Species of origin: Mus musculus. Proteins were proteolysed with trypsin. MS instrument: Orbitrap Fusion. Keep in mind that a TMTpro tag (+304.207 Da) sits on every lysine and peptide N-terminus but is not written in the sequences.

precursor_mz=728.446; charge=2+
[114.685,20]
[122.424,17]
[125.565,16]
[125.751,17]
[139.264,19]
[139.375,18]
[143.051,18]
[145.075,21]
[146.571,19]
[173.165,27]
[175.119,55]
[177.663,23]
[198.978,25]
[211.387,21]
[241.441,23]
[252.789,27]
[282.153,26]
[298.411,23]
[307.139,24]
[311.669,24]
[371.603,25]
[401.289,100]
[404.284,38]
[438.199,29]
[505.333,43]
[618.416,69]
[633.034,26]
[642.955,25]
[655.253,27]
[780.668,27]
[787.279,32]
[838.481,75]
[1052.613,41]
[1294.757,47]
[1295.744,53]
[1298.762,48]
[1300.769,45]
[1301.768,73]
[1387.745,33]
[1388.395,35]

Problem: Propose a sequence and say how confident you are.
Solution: VTLPAGPDILR, confident, 99%

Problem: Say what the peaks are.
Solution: [(175.119, "y1"), (401.289, "y3"), (404.284, "b1"), (438.199, "internal PAGPD"), (505.333, "b2"), (618.416, "b3"), (838.481, "y8"), (1052.613, "y10")]

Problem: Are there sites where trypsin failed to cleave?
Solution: Missed cleavages: none.

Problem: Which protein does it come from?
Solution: Protein MAL2 (Mal2, Q8BI08), residues 22 to 32.